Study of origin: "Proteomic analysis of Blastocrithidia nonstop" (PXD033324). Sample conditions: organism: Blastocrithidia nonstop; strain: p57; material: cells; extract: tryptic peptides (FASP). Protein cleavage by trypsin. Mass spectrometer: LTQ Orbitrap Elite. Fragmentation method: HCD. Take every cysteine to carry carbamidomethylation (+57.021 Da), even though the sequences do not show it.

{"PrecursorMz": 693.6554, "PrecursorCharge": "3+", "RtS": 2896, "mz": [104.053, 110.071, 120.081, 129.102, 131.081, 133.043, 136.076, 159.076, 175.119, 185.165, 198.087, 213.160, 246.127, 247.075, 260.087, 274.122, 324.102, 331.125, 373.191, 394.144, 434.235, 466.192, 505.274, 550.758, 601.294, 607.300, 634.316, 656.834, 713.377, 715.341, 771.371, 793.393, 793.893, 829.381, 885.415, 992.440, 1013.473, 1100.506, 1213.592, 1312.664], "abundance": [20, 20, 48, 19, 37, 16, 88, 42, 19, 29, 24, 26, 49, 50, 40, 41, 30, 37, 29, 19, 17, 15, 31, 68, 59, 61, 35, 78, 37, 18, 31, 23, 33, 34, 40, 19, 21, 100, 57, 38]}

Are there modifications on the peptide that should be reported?
No reportable modification.

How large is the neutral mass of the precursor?
(m/z − 1.00728) × 3 = 2077.944 Da.

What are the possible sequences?
ASGDYCIVISQNHEAGTTR - 99%

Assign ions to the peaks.
immonium H 110.071
a(2) 131.081
immonium C(cam) 133.043
immonium Y 136.076
b(2) 159.076
y(1) 175.119
internal IV-28 185.165
b(3)-18 198.087
internal IV 213.160
internal CI-28 246.127
internal SGD 260.087
internal CI 274.122
internal YC 324.102
b(4) 331.125
internal CIV 373.191
y(4) 434.235
y(5) 505.274
y(10)^2 550.758
y(11)^2 607.300
y(6) 634.316
y(12)^2 656.834
y(13)^2 713.377
y(7) 771.371
y(14)^2 793.393
y(14)^2 isotope 793.893
y(8) 885.415
y(9) 1013.473
y(10) 1100.506
y(11) 1213.592
y(12) 1312.664

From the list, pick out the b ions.
b2 and b4.

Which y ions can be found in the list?
y1, y4, y5, y6, y7, y8, y9, y10, y11, y12, y13 and y14.

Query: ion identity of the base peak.
m/z 1100.506 is assigned as y(10), that is, the last 10 residues (SQNHEAGTTR), charge 1+.